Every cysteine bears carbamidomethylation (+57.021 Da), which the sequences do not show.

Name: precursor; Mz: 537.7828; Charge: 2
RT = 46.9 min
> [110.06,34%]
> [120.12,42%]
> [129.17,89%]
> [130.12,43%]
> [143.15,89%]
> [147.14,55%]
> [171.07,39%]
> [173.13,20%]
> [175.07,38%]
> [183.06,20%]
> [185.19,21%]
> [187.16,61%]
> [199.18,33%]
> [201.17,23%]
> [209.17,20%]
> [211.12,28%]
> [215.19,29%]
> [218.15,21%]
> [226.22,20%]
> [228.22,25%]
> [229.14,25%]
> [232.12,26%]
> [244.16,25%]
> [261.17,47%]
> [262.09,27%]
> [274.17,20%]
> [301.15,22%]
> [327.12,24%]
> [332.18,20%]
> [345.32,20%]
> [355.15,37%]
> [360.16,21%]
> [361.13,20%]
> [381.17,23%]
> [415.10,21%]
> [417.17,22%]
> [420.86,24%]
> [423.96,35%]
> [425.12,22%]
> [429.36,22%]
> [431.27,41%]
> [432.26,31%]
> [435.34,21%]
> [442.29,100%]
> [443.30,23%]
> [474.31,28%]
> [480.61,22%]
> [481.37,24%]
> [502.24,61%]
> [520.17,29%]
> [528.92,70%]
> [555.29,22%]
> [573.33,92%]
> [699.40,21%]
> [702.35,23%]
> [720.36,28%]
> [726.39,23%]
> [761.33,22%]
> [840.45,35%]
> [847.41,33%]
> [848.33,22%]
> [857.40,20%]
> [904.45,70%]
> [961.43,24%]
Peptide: no reliable match
Measured neutral mass: 1073.551 Da

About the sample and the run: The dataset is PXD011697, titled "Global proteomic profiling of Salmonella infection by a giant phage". The sample material stems from Salmonella phage SPN3US. Recorded for this sample: material: cells; medium: M9CA medium with glucose. Protease used: trypsin. The experiment used Orbitrap Fusion Lumos as its mass spectrometer. Expect fragment mass errors of up to 0.5 m/z.